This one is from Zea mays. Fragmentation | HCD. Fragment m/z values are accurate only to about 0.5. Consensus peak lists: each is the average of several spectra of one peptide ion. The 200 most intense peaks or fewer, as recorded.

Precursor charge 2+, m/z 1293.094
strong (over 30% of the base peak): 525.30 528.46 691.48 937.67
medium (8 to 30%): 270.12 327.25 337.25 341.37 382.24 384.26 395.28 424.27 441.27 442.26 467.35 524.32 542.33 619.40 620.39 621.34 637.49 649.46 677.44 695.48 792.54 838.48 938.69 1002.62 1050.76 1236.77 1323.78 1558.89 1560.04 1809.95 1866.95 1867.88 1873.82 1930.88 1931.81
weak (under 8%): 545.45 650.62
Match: GPDGNTIGPSMGNSWIYM[Oxidation]YPNGLK
ID confidence: very likely
Chemical formula: C114H169N29O36S2 | Theoretical neutral mass: 2584.1726 Da | Intensity explained: 63% | Bond coverage: 10 of 23 | Residues whose order the peaks leave open: G1-D3, P9-M11, G12-Y17, P20-K24
Fragment assignments:
m/z 528.46: y5
m/z 691.48: y6
m/z 838.48: y7
m/z 1558.89: y13
m/z 1873.82: y16
m/z 937.67: y16^2
m/z 1930.88: y17
m/z 270.12: b3
m/z 327.25: b4
m/z 441.27: b5
m/z 542.33: b6
m/z 424.27: b5-17
m/z 524.32: b6-18
m/z 525.30: b6-17
m/z 637.49: b7-18
m/z 695.48: b8-17
m/z 792.54: b9-17
m/z 1866.95: a18
m/z 1560.04: y13 isotope
m/z 1931.81: y17 isotope